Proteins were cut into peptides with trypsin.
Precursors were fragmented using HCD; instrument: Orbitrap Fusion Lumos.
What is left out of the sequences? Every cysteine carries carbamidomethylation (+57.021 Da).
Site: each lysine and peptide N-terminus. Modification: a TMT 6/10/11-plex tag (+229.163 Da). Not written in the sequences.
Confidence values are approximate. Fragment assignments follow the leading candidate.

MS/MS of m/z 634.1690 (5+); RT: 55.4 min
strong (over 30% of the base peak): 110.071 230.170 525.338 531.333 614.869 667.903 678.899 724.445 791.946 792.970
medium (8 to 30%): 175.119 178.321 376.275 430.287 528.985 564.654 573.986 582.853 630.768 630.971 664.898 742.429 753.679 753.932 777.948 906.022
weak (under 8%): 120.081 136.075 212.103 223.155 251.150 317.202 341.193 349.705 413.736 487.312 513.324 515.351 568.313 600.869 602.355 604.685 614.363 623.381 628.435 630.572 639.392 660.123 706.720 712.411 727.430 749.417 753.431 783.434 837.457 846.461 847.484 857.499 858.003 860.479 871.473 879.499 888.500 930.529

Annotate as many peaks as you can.
175.119 (y1 +R); 525.338 (y6^2+); 582.853 (y7^2+ +D); 639.392 (y8^2+ +L); 667.903 (y9^2+ +G); 724.445 (y10^2+ +L); 792.970 (y11^2+ +H); 528.985 (y11^3+); 857.499 (y12^2+ +E); 906.022 (y13^2+ +P); 879.499 (y18^3+); 317.202 (b1 +S); 430.287 (b2 +I); 531.333 (b3 +T); 742.429 (b5 +PN); 871.473 (b6 +E); 614.869 (b7^2+ +K); 678.899 (b8^2+ +Q); 727.430 (b9^2+ +P); 791.946 (b10^2+ +E); 860.479 (b11^2+ +H); 573.986 (b11^3+); 706.720 (b15^3+); 749.417 (b16^3+ +Q); 515.351 (y2-17); 628.435 (y3-17); 513.324 (b3-18); 783.434 (b10-17^2+); 630.572 (prec-18^5+); 630.768 (prec-17^5+); 212.103 (int. PN); 223.155 (int. HL-28); 251.150 (int. HL); 110.071 (H immonium); 136.075 (Y immonium); 230.170 (tag ion); 630.971 (prec-17^5+ isotope); 858.003 (y12^2+ isotope)

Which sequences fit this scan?
SITPNEKQPEHLGLDQYIIKR
Probability: 99%
Alternatives: none close

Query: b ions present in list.
b1, b2, b3, b5, b6, b7, b8, b9, b10, b11, b15 and b16.

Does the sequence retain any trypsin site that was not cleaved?
The sequence shows 2: after K7 and K20.

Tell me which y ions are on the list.
y1, y6, y7, y8, y9, y10, y11, y12, y13 and y18.

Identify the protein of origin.
Calcium uptake protein 1, mitochondrial (MICU1, Q9BPX6), residues 155 to 175.